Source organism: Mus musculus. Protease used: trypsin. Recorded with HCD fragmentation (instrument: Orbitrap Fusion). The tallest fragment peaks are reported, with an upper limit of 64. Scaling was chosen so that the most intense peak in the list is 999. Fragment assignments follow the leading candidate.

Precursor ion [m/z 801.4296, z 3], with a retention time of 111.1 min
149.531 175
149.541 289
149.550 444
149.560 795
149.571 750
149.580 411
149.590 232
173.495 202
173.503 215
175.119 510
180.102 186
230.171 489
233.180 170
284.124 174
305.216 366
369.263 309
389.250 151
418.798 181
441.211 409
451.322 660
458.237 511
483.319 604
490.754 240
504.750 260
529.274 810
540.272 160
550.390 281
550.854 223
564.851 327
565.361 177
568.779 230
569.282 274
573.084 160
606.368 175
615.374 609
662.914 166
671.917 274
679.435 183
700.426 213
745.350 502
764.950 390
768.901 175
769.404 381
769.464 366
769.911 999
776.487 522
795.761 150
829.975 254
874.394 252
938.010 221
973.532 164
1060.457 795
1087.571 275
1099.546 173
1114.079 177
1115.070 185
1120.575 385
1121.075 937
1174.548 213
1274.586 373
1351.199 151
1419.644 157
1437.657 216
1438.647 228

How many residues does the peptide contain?
It has 16 residues.

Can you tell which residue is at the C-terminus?
R (arginine).

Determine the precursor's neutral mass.
2401.267 Da = 3 × (m/z − 1.00728).

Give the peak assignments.
175.119 (y1+) | 284.124 (int(PGQ(deam))) | 305.216 (cleaved tag) | 369.263 (b1++) | 418.798 (b2++) | 441.211 (y4-NH3+) | 458.237 (y4+) | 483.319 (b3++) | 529.274 (y5+) | 564.851 (b4++) | 606.368 (b5-H2O++) | 615.374 (b5++) | 662.914 (b6-H2O++) | 671.917 (b6++) | 700.426 (b7++) | 745.350 (y7+) | 764.950 (b8++) | 795.761 (precursor-NH3+++) | 874.394 (y8+) | 1060.457 (y10+) | 1274.586 (y12+) | 1419.644 (y13-H2O+) | 1437.657 (y13+)

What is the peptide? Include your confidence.
(tmtpro)-K(tmtpro)VEYTLGEESEAPGQ(deam)R - 0.95

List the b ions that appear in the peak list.
b1, b2, b3, b4, b5, b6, b7 and b8.